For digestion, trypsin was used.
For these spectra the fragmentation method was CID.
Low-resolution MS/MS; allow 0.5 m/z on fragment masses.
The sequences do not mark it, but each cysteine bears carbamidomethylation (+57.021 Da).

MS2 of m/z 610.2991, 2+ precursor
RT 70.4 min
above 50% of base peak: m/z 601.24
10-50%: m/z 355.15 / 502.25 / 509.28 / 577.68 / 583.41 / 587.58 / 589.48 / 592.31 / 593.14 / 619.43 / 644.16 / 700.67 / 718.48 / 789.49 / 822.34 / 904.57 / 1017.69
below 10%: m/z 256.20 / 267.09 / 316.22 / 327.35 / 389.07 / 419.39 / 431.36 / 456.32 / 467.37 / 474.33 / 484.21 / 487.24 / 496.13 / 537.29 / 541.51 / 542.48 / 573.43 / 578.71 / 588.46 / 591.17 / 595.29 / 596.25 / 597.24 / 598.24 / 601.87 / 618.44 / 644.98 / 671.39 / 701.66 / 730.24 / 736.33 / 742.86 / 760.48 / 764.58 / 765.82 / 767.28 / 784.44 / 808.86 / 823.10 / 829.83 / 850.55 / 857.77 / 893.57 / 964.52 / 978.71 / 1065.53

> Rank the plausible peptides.
SDIDAVYEATK[Label:13C(6)15N(2)]
Estimated confidence: 99%
Competing matches: none

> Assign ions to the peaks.
y2+	256.20
b3+	316.22
y3+	327.35
b4+	431.36
y4+	456.32
a5+	474.33
b5-H2O+	484.21
b5+	502.25
y9++	509.28
a6+	573.43
b6-H2O+	583.41
prec-H2O++	601.24
y5+	619.43
y6+	718.48
b7+	764.58
y7+	789.49
b8+	893.57
y8+	904.57
b9+	964.52
y9+	1017.69
b10+	1065.53

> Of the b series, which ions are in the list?
b3, b4, b5, b7, b8, b9 and b10.

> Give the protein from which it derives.
2-isopropylmalate synthase (leuA, A6QIQ3), residues 79 to 89.